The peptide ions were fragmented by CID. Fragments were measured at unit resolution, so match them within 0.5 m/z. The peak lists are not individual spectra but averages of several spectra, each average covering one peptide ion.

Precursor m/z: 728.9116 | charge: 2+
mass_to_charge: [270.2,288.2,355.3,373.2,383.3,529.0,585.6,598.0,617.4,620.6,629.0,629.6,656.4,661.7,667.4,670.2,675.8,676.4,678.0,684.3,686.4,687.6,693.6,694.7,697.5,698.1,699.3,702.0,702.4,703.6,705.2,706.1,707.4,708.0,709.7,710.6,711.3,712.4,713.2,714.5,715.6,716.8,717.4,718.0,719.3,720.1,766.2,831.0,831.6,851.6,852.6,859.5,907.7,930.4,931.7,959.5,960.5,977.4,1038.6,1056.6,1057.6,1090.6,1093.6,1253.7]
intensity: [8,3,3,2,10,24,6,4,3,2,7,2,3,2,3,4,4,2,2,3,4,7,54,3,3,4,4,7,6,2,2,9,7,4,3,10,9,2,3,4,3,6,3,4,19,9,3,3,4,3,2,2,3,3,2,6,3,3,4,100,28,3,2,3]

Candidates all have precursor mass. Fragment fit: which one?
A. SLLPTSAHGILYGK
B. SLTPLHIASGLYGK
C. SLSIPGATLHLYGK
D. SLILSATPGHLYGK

The peptide is SLSIPGATLHLYGK (C).

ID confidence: confident
Identified fragments: 270.2 (b3-H2O) | 288.2 (b3) | 373.2 (a4) | 383.3 (b4-H2O) | 529.0 (y10(2+)) | 617.4 (y5) | 831.6 (y7) | 977.4 (b10) | 1038.6 (y10-H2O) | 1056.6 (y10) | 1057.6 (y10 M+1) | 1090.6 (b11) | 1253.7 (b12)